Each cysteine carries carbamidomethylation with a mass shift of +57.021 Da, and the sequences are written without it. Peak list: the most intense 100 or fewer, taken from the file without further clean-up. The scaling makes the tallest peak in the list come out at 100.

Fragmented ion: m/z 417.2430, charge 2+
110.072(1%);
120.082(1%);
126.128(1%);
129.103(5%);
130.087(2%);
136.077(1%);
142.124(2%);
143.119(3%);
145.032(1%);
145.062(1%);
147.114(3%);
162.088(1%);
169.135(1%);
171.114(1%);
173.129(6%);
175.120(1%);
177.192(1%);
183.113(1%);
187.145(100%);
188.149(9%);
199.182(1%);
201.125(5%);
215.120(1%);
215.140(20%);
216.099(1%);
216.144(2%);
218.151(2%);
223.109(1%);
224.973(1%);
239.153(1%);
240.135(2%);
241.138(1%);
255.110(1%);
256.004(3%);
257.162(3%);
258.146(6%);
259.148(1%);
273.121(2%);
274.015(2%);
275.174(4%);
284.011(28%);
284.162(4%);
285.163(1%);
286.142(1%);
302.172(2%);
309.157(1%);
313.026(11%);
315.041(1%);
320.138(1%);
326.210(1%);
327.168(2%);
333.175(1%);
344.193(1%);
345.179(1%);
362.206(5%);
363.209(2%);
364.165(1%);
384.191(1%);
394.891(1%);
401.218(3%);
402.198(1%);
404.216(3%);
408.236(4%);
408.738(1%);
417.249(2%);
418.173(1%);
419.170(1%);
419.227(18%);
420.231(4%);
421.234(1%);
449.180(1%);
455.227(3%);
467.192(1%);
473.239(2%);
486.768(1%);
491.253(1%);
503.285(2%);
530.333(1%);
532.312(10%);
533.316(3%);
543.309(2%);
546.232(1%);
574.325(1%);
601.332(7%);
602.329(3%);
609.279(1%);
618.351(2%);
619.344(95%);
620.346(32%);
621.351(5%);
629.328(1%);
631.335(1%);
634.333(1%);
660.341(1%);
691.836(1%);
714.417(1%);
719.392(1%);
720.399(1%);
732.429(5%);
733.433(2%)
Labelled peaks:
* 147.11 = y1
* 275.17 = y2
* 362.21 = y3
* 419.23 = y4
* 532.31 = y5
* 619.34 = y6
* 732.43 = y7
* 215.14 = b2
* 302.17 = b3
* 129.10 = y1-H2O
* 130.09 = y1-NH3
* 257.16 = y2-H2O
* 258.15 = y2-NH3
* 344.19 = y3-H2O
* 345.18 = y3-NH3
* 401.22 = y4-H2O
* 402.20 = y4-NH3
* 601.33 = y6-H2O
* 714.42 = y7-H2O
* 284.16 = b3-H2O
* 187.15 = a2
* 408.24 = parent-H2O²⁺
* 143.12 = int LG-CO
* 145.06 = int GS
* 171.11 = int LG
* 173.13 = int LS-CO
* 183.11 = int LS-H2O
* 201.13 = int LS
* 216.10 = int SQ
* 255.11 = int GSQ-H2O
* 273.12 = int GSQ
* 188.15 = a2+i
* 216.14 = b2+i
* 259.15 = y2-NH3+i
* 285.16 = b3-H2O+i
* 363.21 = y3+i
* 408.74 = parent-H2O²⁺+i
* 420.23 = y4+i
* 421.23 = y4+2i
* 533.32 = y5+i
* 620.35 = y6+i
* 621.35 = y6+2i
* 733.43 = y7+i
Top candidate: TLSLGSQK (99%)
Molecular formula: C35H64N10O13
Theoretical neutral mass: 832.4654 Da
Share of listed intensity explained: 80%
Precursor neutral mass: 832.471 Da
Residues the ladder does not order: none

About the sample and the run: This sample is of Homo sapiens origin. For these spectra the fragmentation method was HCD.